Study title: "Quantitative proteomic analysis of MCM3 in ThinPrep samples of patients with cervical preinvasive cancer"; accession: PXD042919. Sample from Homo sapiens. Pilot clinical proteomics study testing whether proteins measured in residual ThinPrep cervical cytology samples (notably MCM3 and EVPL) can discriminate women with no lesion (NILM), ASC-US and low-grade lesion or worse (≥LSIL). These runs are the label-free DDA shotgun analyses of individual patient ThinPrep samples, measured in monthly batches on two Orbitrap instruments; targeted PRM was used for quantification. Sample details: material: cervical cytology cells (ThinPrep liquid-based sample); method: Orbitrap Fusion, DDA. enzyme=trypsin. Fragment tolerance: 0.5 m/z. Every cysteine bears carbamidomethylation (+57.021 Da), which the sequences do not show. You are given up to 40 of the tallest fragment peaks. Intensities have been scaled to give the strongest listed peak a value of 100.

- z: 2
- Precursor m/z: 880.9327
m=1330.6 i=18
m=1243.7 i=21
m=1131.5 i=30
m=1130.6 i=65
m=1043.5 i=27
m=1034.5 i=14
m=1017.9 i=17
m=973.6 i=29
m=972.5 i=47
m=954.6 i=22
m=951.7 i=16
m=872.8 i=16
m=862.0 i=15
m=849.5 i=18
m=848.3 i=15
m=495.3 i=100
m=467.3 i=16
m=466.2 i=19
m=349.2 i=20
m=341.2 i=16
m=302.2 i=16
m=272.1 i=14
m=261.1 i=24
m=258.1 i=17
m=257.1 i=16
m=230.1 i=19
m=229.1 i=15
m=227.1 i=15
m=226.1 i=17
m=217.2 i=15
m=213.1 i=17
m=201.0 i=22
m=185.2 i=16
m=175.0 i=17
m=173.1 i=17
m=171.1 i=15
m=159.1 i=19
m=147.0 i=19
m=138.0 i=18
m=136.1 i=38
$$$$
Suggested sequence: GLMESISAGSFSVPGGHK
Estimated confidence: 99%
Not ruled out: n/a
Source protein: Guanylate-binding protein 6 (GBP6, Q6ZN66)
Residues: 416-433
Protein's organism: Homo sapiens
Neutral mass: 1759.851 Da
Residues whose order the peaks leave open: G1-L2, G9-V13, P14-G15, G16-H17
Matched peaks: 147.0 is y1, 171.1 is b2, 302.2 is b3, 341.2 is y3, 495.3 is y5, 972.5 is y10, 973.6 is y10 isotope, 1043.5 is y11, 1130.6 is y12, 1131.5 is y12 isotope, 1243.7 is y13, 1330.6 is y14